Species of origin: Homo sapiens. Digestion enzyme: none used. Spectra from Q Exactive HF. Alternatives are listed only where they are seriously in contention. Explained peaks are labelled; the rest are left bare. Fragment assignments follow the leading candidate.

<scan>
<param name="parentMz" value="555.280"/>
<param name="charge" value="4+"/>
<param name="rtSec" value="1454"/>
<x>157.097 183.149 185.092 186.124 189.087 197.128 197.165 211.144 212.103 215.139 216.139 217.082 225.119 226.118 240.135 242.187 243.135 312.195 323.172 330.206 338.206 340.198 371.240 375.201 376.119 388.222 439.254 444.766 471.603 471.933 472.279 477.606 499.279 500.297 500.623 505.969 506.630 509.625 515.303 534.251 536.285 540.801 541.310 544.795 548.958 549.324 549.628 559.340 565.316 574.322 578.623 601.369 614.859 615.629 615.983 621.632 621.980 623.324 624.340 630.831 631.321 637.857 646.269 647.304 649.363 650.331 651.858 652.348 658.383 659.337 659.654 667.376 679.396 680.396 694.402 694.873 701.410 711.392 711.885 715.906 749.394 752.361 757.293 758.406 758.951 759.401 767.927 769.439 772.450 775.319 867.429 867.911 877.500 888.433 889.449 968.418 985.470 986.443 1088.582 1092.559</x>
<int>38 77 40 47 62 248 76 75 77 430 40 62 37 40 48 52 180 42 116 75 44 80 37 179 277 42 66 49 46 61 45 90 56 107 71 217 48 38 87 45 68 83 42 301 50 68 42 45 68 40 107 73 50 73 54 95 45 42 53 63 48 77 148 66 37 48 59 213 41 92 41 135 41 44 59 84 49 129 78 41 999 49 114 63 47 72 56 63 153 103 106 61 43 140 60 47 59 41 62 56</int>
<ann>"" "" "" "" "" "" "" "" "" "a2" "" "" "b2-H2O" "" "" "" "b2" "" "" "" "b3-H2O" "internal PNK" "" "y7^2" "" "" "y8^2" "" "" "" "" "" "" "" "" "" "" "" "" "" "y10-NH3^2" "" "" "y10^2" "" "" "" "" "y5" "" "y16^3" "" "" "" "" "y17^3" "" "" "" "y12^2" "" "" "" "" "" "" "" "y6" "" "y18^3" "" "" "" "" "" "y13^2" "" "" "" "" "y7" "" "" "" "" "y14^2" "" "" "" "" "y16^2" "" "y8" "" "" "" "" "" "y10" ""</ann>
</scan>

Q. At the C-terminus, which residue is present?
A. Valine, V.

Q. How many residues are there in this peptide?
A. Residue count: 20.

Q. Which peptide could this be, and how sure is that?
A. EILESEEKGDPNKPSGFRSV (confidence 0.99)

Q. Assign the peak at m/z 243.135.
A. m/z 243.135 represents b2, namely the first 2 residues (EI), charge 1+.

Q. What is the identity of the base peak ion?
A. m/z 749.394: y7, the last 7 residues (PSGFRSV), charge 1+.